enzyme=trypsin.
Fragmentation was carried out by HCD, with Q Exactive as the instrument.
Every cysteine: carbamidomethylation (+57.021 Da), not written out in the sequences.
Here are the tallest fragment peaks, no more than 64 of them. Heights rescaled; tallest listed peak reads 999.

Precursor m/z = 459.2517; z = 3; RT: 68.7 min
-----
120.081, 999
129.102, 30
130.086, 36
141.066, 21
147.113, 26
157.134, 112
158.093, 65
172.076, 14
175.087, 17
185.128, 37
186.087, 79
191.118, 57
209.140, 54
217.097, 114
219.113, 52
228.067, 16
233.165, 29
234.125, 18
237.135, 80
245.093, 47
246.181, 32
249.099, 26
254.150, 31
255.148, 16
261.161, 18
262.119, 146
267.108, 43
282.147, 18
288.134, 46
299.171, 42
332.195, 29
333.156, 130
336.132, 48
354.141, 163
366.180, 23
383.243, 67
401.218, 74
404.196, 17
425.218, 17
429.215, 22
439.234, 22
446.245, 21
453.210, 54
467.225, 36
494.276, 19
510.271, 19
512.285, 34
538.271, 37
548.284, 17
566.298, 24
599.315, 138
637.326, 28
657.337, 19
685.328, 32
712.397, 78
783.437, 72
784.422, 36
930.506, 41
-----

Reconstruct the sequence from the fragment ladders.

Precursor m/z 459.2517 at 3+ works out to 1374.733 Da neutral mass.

With water plus a proton (19.018) as the starting point, the y ladder from the C-terminus reads:
y1 147.113: +128.095 = K
y2 246.181: +99.068 = V
y3 383.243: +137.062 = H
y4 512.285: +129.042 = E
y5 599.315: +87.030 = S
y6 712.397: +113.082 = L/I
y7 783.437: +71.040 = A
y8 930.506: +147.069 = F
From the last y ion up to MH+: 445.23 = residues not identified by this step

b ions in order from the N-terminus, measured from a proton (1.007):
b2 262.119: +261.112 = a gap consistent with F + N
b3 333.156: +71.037 = A
b4 446.245: +113.089 = L/I

That gives [gap 261.112]ALFALSEHVK; these steps do not settle the rest. Read L as L or I.

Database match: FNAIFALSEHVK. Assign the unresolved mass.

261.112 Da is FN, whose residues add up to 261.111.
Total: 1374.730 Da calculated, 1374.733 Da from the precursor.

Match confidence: confident
Ion assignments: immonium F = 120.081; int SEH = 354.141; b2 = 262.119; y5 = 599.315; b3 = 333.156; int AI-CO = 157.134; int HV = 237.135; int NA = 186.087; y6 = 712.397; y7 = 783.437; y3 = 383.243; int NA-CO = 158.093; int FA-CO = 191.118; int SEHV = 453.210; int HV-CO = 209.140; int FA = 219.113; int SEH-H2O = 336.132; b2-NH3 = 245.093; int EH = 267.108; int NAI = 299.171; y8 = 930.506; int AI = 185.128; int LSEH = 467.225; y1-NH3 = 130.086; y4 = 512.285; y2 = 246.181; y1-H2O = 129.102; int AIF = 332.195; int IF-CO = 233.165; y1 = 147.113; int EH-H2O = 249.099; int EHV = 366.180; b4-NH3 = 429.215; b4 = 446.245; y4-H2O = 494.276; a2 = 234.125; int IF = 261.161